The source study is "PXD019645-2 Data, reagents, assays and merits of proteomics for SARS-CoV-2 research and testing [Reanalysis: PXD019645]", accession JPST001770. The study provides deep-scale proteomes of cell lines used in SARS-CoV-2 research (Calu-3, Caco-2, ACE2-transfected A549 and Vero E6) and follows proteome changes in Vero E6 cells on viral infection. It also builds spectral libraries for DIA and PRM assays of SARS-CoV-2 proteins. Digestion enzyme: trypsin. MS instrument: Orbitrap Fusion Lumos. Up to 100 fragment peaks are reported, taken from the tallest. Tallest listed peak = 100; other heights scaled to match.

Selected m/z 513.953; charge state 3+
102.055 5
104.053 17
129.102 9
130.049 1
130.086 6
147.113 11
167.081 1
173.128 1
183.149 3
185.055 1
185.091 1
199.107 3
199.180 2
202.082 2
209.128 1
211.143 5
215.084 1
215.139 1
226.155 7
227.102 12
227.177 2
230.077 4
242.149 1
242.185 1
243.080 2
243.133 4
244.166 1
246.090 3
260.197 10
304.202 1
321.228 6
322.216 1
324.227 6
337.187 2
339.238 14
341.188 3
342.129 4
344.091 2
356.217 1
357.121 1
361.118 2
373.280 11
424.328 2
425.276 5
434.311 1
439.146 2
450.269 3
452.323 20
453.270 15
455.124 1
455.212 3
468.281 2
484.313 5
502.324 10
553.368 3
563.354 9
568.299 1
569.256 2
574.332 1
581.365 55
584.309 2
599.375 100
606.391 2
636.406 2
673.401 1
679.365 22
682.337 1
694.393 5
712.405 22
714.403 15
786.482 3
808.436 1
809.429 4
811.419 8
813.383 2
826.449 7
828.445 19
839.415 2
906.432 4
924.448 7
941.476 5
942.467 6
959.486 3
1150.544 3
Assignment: KPLLEMNDPELLK
Est. probability: 0.99
Annotation: [(102.055, "imm E"), (104.053, "imm M"), (129.102, "y1-18"), (130.086, "y1-17"), (147.113, "y1"), (183.149, "PL-28 internal"), (199.107, "PE-28 internal"), (199.180, "LL-28 internal"), (202.082, "ND-28 internal"), (209.128, "b2-17"), (211.143, "PL internal"), (215.139, "LE-28 internal"), (226.155, "b2"), (227.102, "PE internal"), (227.177, "LL internal"), (230.077, "ND internal"), (242.185, "y2-18"), (243.133, "LE internal"), (246.090, "MN internal"), (260.197, "y2"), (321.228, "b3-18"), (322.216, "b3-17"), (324.227, "PLL internal"), (339.238, "b3"), (342.129, "DPE internal"), (356.217, "LLE internal"), (361.118, "MND internal"), (373.280, "y3"), (424.328, "a4"), (434.311, "b4-18"), (452.323, "b4"), (453.270, "PLLE internal"), (455.212, "DPEL internal"), (484.313, "y4-18"), (502.324, "y4"), (553.368, "a5"), (563.354, "b5-18"), (581.365, "b5"), (584.309, "PLLEM internal"), (599.375, "y5"), (694.393, "b6-18"), (712.405, "b6"), (714.403, "y6"), (808.436, "b7-18"), (809.429, "b7-17"), (811.419, "y7-17"), (826.449, "b7"), (828.445, "y7"), (924.448, "b8-17"), (941.476, "b8"), (942.467, "y8-17"), (959.486, "y8"), (1150.544, "b10-17")]